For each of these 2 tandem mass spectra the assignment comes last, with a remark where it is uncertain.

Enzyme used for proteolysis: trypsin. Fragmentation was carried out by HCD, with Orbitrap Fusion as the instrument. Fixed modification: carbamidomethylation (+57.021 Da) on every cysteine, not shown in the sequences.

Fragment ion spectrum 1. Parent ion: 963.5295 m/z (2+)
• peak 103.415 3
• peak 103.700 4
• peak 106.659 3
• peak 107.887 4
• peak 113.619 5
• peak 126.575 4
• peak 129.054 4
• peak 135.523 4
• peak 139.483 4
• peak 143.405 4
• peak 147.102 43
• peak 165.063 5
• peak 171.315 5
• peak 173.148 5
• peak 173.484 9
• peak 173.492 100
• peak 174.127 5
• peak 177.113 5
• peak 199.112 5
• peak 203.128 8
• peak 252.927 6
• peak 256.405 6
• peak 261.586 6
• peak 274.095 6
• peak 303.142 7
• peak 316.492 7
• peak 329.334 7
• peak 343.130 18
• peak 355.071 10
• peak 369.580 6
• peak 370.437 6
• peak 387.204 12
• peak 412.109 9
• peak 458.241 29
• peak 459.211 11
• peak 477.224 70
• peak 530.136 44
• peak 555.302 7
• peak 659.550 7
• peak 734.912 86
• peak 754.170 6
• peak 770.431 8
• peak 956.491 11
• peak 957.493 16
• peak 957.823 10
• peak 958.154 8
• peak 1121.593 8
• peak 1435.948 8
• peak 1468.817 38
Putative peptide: VTWAPPPSIDLTNFLVR 0.60
Peak assignments:
m/z 387.204: b3
m/z 458.241: b4
m/z 734.912: y13++
m/z 770.431: y14++
m/z 1468.817: y13

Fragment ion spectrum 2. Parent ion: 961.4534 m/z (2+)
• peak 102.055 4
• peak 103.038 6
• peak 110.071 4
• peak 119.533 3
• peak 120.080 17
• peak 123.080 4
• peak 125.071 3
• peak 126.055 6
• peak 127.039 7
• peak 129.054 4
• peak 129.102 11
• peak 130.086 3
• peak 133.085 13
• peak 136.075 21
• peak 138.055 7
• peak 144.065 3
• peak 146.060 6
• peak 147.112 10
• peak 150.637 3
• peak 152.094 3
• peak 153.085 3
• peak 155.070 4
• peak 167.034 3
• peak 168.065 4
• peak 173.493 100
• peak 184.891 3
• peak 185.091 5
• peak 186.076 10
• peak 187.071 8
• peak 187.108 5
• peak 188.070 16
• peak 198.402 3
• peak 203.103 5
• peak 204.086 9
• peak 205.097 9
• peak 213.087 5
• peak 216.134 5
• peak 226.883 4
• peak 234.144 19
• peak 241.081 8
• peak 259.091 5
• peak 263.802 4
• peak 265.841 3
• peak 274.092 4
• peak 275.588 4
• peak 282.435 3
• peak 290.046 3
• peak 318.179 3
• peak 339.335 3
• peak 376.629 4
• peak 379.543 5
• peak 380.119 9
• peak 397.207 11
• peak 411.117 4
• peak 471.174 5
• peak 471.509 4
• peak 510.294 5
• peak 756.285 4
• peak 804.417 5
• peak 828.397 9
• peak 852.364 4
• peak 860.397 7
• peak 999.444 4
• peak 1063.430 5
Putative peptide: TTPPM(+15.99)LDSDGSFFLYSK 0.90
Chemical formula: C87H128N18O29S
Bonds covered: 6 of 16
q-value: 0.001
Residues whose order the peaks leave open: M5-S11, L14-Y15
Peak assignments:
m/z 120.080: imm F
m/z 129.102: y1-H2O
m/z 130.086: y1-NH3
m/z 136.075: imm Y
m/z 147.112: y1
m/z 185.091: b2-H2O
m/z 203.103: b2
m/z 216.134: y2-H2O
m/z 234.144: y2
m/z 397.207: b4
m/z 510.294: y4
m/z 804.417: y6
m/z 828.397: y15-CH4SO++
m/z 860.397: y15++